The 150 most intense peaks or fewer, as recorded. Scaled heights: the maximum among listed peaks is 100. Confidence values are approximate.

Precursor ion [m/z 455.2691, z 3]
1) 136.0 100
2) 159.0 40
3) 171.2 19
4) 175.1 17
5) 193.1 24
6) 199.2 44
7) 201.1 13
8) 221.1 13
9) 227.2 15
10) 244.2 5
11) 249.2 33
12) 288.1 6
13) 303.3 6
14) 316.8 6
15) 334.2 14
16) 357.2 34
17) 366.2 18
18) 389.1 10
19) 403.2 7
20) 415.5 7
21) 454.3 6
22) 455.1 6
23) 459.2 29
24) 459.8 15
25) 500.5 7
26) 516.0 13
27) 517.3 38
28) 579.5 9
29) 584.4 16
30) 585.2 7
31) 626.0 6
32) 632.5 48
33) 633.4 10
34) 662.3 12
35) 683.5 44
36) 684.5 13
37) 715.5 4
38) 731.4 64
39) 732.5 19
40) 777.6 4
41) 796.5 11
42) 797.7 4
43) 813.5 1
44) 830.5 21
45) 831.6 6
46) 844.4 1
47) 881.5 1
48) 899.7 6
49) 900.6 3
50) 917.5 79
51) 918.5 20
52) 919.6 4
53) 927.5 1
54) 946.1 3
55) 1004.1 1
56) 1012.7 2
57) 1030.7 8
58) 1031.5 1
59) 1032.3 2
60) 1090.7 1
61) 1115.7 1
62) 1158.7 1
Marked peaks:
159.0 → Imm-W
227.2 → y2-17
244.2 → y2
316.8 → y5(2+)
334.2 → b2
357.2 → y3
366.2 → y6(2+)
459.2 → y8(2+)
516.0 → y9(2+)
632.5 → y5
731.4 → y6
830.5 → y7
831.6 → y7 isotope
917.5 → y8
918.5 → y8 isotope
1030.7 → y9
Candidates:
  M[Oxidation]WLSVVKFLPK (probable)
Modifications: oxidation on M1
Molecular formula: C67H106N14O14S
Error: +8.9 ppm
Matched intensity: 43%
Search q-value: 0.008
Cleavage: one end was not made by the enzyme
Order not fixed by the main ion series: M1-W2, K7-F8, P10-K11

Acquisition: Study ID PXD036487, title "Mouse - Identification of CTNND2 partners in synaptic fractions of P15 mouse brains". Taxon: Mus musculus. Conditions of this sample: strain: Swiss; material: brain synaptic membrane fraction; time: postnatal day 15. The proteins were cleaved with trypsin. How were the spectra acquired? On Orbitrap Fusion, using HCD. MS2 resolution: low (0.5 m/z tolerance).